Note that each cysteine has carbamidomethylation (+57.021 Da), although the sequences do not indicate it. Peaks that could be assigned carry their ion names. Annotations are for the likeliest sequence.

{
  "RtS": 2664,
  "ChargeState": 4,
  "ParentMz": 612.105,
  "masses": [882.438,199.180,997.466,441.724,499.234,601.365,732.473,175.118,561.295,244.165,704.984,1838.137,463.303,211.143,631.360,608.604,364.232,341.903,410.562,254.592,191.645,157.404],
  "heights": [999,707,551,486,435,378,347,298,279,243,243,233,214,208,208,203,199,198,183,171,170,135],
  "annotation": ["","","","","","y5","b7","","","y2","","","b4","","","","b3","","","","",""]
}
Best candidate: LHIVLGVVNDKDLDSILPLFPK, uncertain
Neutral mass: 2444.391 Da

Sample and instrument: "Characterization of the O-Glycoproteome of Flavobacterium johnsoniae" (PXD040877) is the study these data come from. This one is from Flavobacterium johnsoniae UW101. Sample conditions: strain: UW101; material: soluble fraction; extract: SDS-PAGE gel bands, trypsin digest. Cleaved with trypsin. MS/MS acquired on Orbitrap Fusion Lumos.